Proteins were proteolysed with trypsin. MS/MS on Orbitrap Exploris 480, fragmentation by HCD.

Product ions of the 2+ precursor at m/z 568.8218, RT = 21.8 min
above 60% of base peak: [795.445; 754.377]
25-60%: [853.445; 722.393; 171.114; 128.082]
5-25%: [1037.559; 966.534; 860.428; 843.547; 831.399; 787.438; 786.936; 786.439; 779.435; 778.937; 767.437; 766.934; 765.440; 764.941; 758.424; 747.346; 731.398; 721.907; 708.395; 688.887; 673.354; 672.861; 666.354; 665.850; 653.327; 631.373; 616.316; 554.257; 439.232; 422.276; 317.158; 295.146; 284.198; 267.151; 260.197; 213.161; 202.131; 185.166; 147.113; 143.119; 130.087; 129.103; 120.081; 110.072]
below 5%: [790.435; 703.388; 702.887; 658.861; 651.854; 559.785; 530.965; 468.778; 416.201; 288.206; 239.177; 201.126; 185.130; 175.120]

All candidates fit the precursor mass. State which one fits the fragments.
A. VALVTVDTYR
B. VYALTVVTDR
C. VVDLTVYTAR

VALVTVDTYR (A). b and y ions matched to peaks: 10 for A, 2 for B and 3 for C.

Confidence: high
Matched peaks:
175.120  y(1)
439.232  y(3)
554.257  y(4)
653.327  y(5)
754.377  y(6)
853.445  y(7)
966.534  y(8)
1037.559  y(9)
171.114  b(2)
284.198  b(3)
143.119  a(2)